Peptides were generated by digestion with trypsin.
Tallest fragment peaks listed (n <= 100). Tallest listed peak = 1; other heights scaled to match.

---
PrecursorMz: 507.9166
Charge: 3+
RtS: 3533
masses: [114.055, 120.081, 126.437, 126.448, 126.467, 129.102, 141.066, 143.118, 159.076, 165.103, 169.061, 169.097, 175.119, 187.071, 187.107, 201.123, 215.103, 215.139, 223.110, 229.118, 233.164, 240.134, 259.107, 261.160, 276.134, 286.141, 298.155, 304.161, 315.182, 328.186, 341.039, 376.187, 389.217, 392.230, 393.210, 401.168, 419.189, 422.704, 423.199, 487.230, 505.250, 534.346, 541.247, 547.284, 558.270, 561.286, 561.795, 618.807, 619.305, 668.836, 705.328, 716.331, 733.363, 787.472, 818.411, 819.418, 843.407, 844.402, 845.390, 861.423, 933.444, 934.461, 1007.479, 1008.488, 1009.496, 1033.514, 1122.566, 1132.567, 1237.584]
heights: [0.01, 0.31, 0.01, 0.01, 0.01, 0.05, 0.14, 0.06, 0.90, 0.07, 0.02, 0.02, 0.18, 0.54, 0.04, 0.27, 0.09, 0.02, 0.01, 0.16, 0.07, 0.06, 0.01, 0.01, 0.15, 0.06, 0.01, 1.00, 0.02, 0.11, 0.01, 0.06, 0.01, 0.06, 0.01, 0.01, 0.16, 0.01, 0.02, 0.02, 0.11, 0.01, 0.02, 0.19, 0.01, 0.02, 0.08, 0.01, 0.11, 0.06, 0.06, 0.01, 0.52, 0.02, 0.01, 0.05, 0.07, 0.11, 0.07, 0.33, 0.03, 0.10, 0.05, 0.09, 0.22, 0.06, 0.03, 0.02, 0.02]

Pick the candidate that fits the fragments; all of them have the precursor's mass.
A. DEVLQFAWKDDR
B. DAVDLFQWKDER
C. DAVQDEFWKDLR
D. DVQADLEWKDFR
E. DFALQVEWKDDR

(B)
Matched b and y ions per candidate: 1 for A, 12 for B, 4 for C, 2 for D and 1 for E.

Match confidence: high, 99%
Peak identities: 175.119 is y1 | 304.161 is y2 | 419.189 is y3 | 547.284 is y4 | 733.363 is y5 | 861.423 is y6 | 1008.488 is y7 | 561.286 is y8++ | 618.807 is y9++ | 187.071 is b2 | 286.141 is b3 | 401.168 is b4 | 716.331 is y5-NH3 | 843.407 is y6-H2O | 844.402 is y6-NH3 | 422.704 is y6-NH3++ | 169.061 is b2-H2O | 159.076 is a2 | 187.107 is int. VD-CO | 201.123 is int. DL-CO | 215.103 is int. VD | 229.118 is int. DL | 233.164 is int. LF-CO | 261.160 is int. LF | 276.134 is int. FQ | 315.182 is int. WK | 328.186 is int. VDL | 376.187 is int. DLF | 389.217 is int. LFQ | 558.270 is int. QWKD | 120.081 is imm(F)